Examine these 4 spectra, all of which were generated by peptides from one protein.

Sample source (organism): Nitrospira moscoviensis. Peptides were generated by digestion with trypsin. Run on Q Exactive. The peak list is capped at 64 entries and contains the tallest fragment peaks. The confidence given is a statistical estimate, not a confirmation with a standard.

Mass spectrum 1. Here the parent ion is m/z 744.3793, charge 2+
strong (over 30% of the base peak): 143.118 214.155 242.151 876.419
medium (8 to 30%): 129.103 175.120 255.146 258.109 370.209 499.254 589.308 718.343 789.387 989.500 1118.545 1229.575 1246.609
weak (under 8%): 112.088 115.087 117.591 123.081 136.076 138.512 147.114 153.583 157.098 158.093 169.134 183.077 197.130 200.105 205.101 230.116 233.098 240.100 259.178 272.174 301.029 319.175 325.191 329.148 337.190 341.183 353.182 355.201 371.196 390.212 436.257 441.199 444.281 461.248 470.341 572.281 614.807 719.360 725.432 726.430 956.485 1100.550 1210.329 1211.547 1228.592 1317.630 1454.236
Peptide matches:
- (cam)-LAQELSAEQAAGSR (prob. 0.85)
Labelled peaks: R-NH3 immonium 112.088; a1 143.118; y1-NH3 158.093; y1 175.120; AQ internal 200.105; a2 214.155; QE-CO internal 230.116; QE-H2O internal 240.100; b2 242.151; QE internal 258.109; y3 319.175; AQE internal 329.148; b3-NH3 353.182; b3 370.209; QEL internal 371.196; y4 390.212; y5 461.248; b4 499.254; y6-NH3 572.281; y6 589.308; y12-H2O++ 614.807; y7 718.343; y8 789.387; y9 876.419; y10 989.500; y11-H2O 1100.550; y11 1118.545; y12-H2O 1228.592; y12-NH3 1229.575; y12 1246.609; y13 1317.630

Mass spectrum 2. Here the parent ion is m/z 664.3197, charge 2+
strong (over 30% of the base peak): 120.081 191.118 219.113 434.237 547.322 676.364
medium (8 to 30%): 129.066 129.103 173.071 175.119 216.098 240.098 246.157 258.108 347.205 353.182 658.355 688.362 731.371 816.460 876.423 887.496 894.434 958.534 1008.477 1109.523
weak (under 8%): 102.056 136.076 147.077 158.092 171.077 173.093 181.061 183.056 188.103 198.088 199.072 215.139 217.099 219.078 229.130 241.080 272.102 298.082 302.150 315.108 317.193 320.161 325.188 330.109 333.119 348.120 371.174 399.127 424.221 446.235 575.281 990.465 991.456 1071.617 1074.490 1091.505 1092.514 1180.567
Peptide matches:
- FATNW(diox)ELSTAR (prob. 0.90)
Labelled peaks: E immonium 102.056; F immonium 120.081; y1-NH3 158.092; AT internal 173.093; y1 175.119; TN-CO internal 188.103; a2 191.118; TN-H2O internal 198.088; TN internal 216.098; b2 219.113; y2-NH3 229.130; y2 246.157; b3-H2O 302.150; b3 320.161; W(diox)E-H2O internal 330.109; NW(diox) internal 333.119; y3 347.205; W(diox)E internal 348.120; y4 434.237; y5 547.322; y6-H2O 658.355; y6 676.364; y7-H2O 876.423; y7 894.434; y8-H2O 990.465; y8-NH3 991.456; y8 1008.477; y9-H2O 1091.505; y9-H2O iso1 1092.514; y9 1109.523; y10 1180.567

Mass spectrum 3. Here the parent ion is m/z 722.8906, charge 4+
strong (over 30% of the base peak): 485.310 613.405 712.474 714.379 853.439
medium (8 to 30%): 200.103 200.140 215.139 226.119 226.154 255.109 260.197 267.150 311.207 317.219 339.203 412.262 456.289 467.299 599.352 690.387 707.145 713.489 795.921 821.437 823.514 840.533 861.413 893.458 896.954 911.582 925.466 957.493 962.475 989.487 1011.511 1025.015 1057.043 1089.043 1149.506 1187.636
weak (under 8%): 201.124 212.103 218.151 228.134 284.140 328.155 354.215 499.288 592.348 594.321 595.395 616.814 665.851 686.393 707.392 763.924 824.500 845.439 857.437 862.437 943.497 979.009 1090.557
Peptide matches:
- DRLTIN(deam)M(ox)VDRVLFDSGQAQVKPAGLK (prob. 0.99)
Labelled peaks: QA internal 200.103; QV-CO internal 200.140; LT internal 215.139; PAG internal 226.119; KP internal 226.154; QV internal 228.134; b2-NH3 255.109; y2 260.197; y3 317.219; PAGL internal 339.203; KPAG internal 354.215; y8-NH3++ 412.262; y9++ 456.289; y5 485.310; y12++ 592.348; b5 599.352; y6 613.405; b11++ 665.851; y7 712.474; b6 714.379; b13++ 795.921; y8-NH3 823.514; y8 840.533; b14++ 853.439; b7 861.413; b15++ 896.954; y9 911.582; b16++ 925.466; b17++ 989.487; b9-CH4SO 1011.511; b18++ 1025.015; b19++ 1089.043

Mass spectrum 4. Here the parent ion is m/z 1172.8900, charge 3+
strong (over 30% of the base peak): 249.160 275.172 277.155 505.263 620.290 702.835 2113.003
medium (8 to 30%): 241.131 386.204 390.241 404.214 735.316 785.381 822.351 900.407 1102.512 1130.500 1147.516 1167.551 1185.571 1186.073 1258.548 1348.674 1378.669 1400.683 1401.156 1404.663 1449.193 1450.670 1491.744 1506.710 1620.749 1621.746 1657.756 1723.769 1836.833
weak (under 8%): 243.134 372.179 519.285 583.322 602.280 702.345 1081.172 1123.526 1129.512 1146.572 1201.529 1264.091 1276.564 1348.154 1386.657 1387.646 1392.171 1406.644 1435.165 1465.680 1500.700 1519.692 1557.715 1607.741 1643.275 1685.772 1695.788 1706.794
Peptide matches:
- YLIEEGGIDRTMISAGGYADTRPVESN(deam)DTEAGK (prob. 0.99)
Labelled peaks: IE internal 243.134; a2 249.160; y3 275.172; b2 277.155; IEE internal 372.179; y4-H2O 386.204; b3 390.241; y4 404.214; y5 505.263; b4 519.285; y6-H2O 602.280; y6 620.290; y13++ 702.835; y7 735.316; y8 822.351; y11-H2O 1129.512; y11-NH3 1130.500; b10 1146.572; y11 1147.516; b22++ 1185.571; b22++ iso1 1186.073; y24++ 1264.091; b25++ 1348.154; b12 1378.669; y13-H2O 1386.657; y13-NH3 1387.646; y13 1404.663; y27++ 1406.644; y28++ 1435.165; b27++ 1449.193; b13 1491.744; b28++ 1506.710; y14 1519.692; y31++ 1620.749; b30++ 1621.746; b32++ 1685.772; b20 2113.003

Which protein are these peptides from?
OmpA-like domain-containing protein (NITMOv2_2507, A0A0K2GD97).

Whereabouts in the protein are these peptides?
LAQELSAEQAAGSR (64-77), DRLTINMVDRVLFDSGQAQVKPAGLK (380-405), FATNWELSTAR (441-451), YLIEEGGIDRTMISAGGYADTRPVESNDTEAGK (458-490).

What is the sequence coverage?
Coverage 16% (84/513 residues).